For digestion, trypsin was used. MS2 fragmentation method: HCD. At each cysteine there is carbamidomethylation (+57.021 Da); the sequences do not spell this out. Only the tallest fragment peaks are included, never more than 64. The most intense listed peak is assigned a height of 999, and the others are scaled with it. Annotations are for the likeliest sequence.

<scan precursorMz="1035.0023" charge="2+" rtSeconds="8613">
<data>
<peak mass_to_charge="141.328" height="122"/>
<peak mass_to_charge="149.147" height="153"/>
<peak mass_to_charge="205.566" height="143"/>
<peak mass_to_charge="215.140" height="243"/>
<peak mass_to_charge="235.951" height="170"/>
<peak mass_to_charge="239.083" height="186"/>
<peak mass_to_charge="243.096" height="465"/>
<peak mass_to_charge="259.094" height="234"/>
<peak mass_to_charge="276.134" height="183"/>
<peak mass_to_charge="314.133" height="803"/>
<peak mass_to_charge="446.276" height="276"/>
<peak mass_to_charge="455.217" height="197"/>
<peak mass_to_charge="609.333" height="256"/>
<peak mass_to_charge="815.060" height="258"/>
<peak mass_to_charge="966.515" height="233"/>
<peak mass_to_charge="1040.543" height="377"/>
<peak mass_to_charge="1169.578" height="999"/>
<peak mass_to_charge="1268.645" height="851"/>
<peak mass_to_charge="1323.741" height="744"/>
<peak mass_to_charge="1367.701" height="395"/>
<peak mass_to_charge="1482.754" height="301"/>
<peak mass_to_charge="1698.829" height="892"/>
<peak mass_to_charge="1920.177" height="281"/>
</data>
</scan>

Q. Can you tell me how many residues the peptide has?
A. A total of 17 residues.

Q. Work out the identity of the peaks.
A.
y4: 446.28
y5 +Y: 609.33
y8 +FFH: 1040.54
y9 +E: 1169.58
y10 +V: 1268.65
y11 +V: 1367.70
y12 +D: 1482.75
b2 +EE: 259.09
b4-H2O: 455.22
IT internal: 215.14

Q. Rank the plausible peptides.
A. EEITNDVVEFFHYLTGR
Confidence: 99%

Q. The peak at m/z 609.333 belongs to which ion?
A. Assignment for m/z 609.333: y5, i.e. the last 5 residues (YLTGR), charge 1+.